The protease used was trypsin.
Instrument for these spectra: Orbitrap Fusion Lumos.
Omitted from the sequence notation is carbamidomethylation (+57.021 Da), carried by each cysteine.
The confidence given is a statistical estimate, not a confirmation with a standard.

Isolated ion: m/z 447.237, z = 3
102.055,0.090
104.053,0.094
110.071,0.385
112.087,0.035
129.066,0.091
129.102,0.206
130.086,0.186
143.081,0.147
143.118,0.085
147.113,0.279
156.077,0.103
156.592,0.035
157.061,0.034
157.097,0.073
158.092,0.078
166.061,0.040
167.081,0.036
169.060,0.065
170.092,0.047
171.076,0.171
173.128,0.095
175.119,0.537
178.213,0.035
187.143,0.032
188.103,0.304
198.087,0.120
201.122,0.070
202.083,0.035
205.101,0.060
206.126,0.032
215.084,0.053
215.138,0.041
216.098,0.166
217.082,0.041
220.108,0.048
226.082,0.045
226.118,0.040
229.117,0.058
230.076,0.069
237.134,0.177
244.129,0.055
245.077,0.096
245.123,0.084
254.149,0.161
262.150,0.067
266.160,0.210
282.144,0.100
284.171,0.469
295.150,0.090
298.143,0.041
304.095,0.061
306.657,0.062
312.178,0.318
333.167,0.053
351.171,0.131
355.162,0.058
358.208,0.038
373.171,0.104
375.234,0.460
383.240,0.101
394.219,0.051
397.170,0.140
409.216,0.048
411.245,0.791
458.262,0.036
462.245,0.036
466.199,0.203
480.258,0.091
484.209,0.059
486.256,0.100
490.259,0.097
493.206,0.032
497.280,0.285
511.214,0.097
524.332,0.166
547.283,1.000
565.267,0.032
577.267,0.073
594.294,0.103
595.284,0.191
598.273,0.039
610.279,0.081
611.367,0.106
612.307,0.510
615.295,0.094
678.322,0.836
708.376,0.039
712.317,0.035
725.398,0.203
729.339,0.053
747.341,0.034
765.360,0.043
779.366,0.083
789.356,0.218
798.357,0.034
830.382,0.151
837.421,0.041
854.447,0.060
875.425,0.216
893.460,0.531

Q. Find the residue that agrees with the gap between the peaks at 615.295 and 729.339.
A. The separation is 114.044, consistent with asparagine (N) at residue mass 114.043.

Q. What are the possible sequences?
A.
1. KDEIENSIVHR 99%

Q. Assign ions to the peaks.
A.
immonium E: 102.055
immonium H: 110.071
immonium R-NH3: 112.087
y2++: 156.592
y1-NH3: 158.092
y1: 175.119
y3++: 206.126
b2-H2O: 226.118
b2: 244.129
y2-NH3: 295.150
y2: 312.178
b3-H2O: 355.162
b3: 373.171
y3-NH3: 394.219
y3: 411.245
a4: 458.262
b4: 486.256
y4: 524.332
b5-NH3: 598.273
y5: 611.367
b5: 615.295
y6-NH3: 708.376
b6-NH3: 712.317
y6: 725.398
b6: 729.339
b7-H2O: 798.357
y7-NH3: 837.421
y7: 854.447

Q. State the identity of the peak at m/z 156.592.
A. Ion y2++ is the peak at m/z 156.592: the last 2 residues (HR), charge 2+.

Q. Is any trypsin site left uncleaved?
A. The count is 1, after K1.

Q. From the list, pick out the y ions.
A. y1, y2, y3, y4, y5, y6 and y7.